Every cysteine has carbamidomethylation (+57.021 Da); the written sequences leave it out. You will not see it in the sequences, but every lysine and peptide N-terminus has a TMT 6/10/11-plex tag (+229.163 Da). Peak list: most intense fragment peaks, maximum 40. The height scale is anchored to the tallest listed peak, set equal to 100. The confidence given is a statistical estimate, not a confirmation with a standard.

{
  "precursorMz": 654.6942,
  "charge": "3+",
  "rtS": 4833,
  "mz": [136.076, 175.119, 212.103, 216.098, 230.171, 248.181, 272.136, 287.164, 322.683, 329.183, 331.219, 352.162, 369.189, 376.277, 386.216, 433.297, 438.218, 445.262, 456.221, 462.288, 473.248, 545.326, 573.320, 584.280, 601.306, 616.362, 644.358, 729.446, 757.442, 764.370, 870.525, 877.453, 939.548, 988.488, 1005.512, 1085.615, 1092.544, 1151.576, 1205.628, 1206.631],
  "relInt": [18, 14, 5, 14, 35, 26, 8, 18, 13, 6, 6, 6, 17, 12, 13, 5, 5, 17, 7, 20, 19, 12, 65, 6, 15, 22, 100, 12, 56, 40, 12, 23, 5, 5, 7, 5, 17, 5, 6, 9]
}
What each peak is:
- y(1), 175.119
- y(3), 386.216
- y(4), 473.248
- y(5), 601.306
- y(6), 764.370
- y(7), 877.453
- y(8), 1005.512
- y(9), 1092.544
- y(10), 1205.628
- b(1), 331.219
- b(2), 445.262
- b(3), 573.320
- b(4), 644.358
- b(5), 757.442
- b(6), 870.525
- b(8), 1085.615
- y(2)-17, 272.136
- y(3)-17, 369.189
- y(4)-17, 456.221
- y(5)-17, 584.280
- y(8)-17, 988.488
- b(7)-18, 939.548
- a(3), 545.326
- a(4), 616.362
- a(5), 729.446
- internal-PN, 212.103
- internal-SQ, 216.098
- internal-LSQ, 329.183
- imm Y, 136.076
- intact tag, 230.171
Peptide call: TNQAILSQLYQSPNR [0.99]
Chemical formula: C82[13C]4H141N24[15N]O27 | Calculated mass: 1961.0533 Da | Mass error: +3.8 ppm | Explained intensity: 83% | Backbone bonds with an ion: 13 of 14 | Taxon: Mus musculus | Order not shown by the fragments: P13-N14

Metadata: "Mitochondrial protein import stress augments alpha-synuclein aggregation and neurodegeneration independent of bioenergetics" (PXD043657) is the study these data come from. Sample origin: Mus musculus. Sample details: material: spinal cord, Triton X-100 insoluble fraction; extract: 0.5% Triton X-100 insoluble fraction. The proteins had been digested by trypsin. Spectra from Orbitrap Fusion Lumos.